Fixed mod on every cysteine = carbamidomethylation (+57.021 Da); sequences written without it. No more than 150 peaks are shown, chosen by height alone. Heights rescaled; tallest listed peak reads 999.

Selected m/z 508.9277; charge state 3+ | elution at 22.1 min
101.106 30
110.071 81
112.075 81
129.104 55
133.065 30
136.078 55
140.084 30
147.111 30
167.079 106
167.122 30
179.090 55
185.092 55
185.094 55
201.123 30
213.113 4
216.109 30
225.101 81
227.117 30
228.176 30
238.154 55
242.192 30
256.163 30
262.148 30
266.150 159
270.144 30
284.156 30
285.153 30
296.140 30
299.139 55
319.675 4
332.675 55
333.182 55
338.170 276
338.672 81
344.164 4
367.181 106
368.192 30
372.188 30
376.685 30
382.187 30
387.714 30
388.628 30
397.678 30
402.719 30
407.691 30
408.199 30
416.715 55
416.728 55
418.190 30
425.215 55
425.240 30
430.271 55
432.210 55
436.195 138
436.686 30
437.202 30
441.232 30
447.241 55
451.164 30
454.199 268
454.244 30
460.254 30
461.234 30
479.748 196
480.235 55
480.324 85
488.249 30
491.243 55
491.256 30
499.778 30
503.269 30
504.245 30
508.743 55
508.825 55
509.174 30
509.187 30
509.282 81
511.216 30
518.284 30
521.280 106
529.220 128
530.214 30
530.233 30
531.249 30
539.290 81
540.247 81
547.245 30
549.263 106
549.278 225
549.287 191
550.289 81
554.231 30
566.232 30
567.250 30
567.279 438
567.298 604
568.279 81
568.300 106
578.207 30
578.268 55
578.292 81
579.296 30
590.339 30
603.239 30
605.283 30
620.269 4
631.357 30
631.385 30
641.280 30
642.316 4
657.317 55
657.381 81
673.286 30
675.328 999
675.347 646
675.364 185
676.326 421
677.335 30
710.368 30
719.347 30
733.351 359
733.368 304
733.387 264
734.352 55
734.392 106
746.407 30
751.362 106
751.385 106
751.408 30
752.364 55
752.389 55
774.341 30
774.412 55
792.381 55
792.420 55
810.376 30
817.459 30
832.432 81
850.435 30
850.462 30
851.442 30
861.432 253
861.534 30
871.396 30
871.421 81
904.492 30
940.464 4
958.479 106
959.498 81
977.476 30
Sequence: HSAASLPSVPSNTEK
ID confidence: 99%
Modifications: none
Chemical formula: C64H105N19O24
Theoretical neutral mass: 1523.7580 Da
Precursor error: +2.2 ppm
Bond coverage: 11 of 14
Neutral mass: 1523.761 Da
Order taken from the database: H1-S2, N12-E14
Identified fragments: y1 at 147.111, y4 at 491.243, y5 at 578.268, y6 at 675.328, y6^2 at 338.170, y7 at 774.412, y7^2 at 387.714, y8 at 861.432, y9 at 958.479, y9^2 at 479.748, b2 at 225.101, b3 at 296.140, b4 at 367.181, b5 at 454.199, b6 at 567.279, b6^2 at 284.156, b7^2 at 332.675, b8 at 751.385, b9 at 850.435, y1-H2O at 129.104, y6-H2O at 657.317, y9-H2O at 940.464, y13-NH3^2 at 642.316, b5-H2O at 436.195, b6-H2O at 549.278, b8-H2O at 733.368, b9-H2O at 832.432, b9-H2O^2 at 416.715, a6 at 539.290, prec-NH3^3 at 503.269, int PS-H2O at 167.079, int PS at 185.092, int SL at 201.123, int PSN at 299.139, int PSNTE at 529.220, Imm-K at 101.106, Imm-H at 110.071, y6^2 iso1 at 338.672, b4 iso1 at 368.192, b5-H2O iso1 at 437.202, int PSNTE iso1 at 530.214, b6-H2O iso1 at 550.289, b6 iso1 at 568.279, y6 iso1 at 676.326, y6 iso2 at 677.335, b8 iso1 at 752.389, b9 iso1 at 851.442, y9 iso1 at 959.498

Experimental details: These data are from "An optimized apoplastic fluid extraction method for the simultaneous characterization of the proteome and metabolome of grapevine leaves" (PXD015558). Sample source (organism): Vitis vinifera. Apoplastic fluid from vacuum-infiltrated leaves; proteins precipitated with ammonium acetate in methanol, separated by 1D gel into two fractions, in-gel trypsin digestion; nanoLC425 Eksigent coupled to a TripleTOF 6600, search against NCBI Vitis vinifera. Sample details: material: leaf apoplastic fluid; extract: apoplastic proteins, methanol/ammonium acetate precipitated, in-gel trypsin digest. Proteins were cut into peptides with trypsin. The experiment used TripleTOF 6600 as its mass spectrometer.